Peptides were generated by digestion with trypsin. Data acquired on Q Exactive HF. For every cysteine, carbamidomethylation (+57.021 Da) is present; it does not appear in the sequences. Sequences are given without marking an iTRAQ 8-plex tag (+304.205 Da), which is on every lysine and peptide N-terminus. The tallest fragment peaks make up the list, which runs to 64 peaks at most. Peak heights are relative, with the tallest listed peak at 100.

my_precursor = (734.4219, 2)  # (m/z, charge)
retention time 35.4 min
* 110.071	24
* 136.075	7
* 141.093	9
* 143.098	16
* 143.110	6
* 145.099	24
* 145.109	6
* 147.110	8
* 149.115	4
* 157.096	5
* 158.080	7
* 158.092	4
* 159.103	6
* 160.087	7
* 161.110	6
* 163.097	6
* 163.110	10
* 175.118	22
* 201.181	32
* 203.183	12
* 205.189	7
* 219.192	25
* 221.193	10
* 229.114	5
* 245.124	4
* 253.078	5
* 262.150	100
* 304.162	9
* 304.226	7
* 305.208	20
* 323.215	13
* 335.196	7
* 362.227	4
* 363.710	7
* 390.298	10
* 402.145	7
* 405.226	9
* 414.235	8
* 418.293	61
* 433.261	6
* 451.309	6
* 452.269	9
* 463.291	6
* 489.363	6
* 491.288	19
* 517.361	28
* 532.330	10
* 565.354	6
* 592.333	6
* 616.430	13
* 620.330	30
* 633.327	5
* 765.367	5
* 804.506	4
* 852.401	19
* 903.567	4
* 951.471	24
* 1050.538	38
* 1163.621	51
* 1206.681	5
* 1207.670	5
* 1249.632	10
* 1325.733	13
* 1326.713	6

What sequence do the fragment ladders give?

The precursor m/z of 734.4219 at charge 2+ translates to a neutral mass of 1466.829 Da.

Reading the y ions from the C-terminus, with water plus a proton (19.018) as the start:
y1 175.118: +156.100 = R
y2 262.150: +87.032 = S
y? 765.367: +503.217 = a gap, not read here
y? 852.401: +87.034 = S
y? 951.471: +99.070 = V
y? 1050.538: +99.067 = V
How far from the last y ion to MH+? 417.30 = L/I with the terminal +304.21

The b series is read from the N-terminus and starts from a proton (1.007):
b1 418.293: +417.286 = L/I with the terminal +304.21
b2 517.361: +99.068 = V
b3 616.430: +99.069 = V
b5 804.506: +188.076 = possibly G + M, or S + T
b6 903.567: +99.061 = V
b? 1206.681: +303.114 = a gap, not read here
Whole peptide (MH+, less water) minus the last b ion: 243.14 = possibly R + S

From b 804.506, y 765.367 and the neutral mass: 101.03 = T

From these steps alone: LVVSTV<303.114>SR. Mass does not tell L from I, so L stands for either.

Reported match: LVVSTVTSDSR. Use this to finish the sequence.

The gap of 303.114 is TSD, calculated 303.107.
The peptide's calculated mass is 1466.825 Da.

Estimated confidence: 99%
Fragment assignments:
y1: 175.118
y2: 262.150
y7: 765.367
y8: 852.401
y9: 951.471
y10: 1050.538
b1: 418.293
b2: 517.361
b3: 616.430
b5: 804.506
b6: 903.567
b9: 1206.681
y1-17: 158.092
y2-17: 245.124
a1: 390.298
a2: 489.363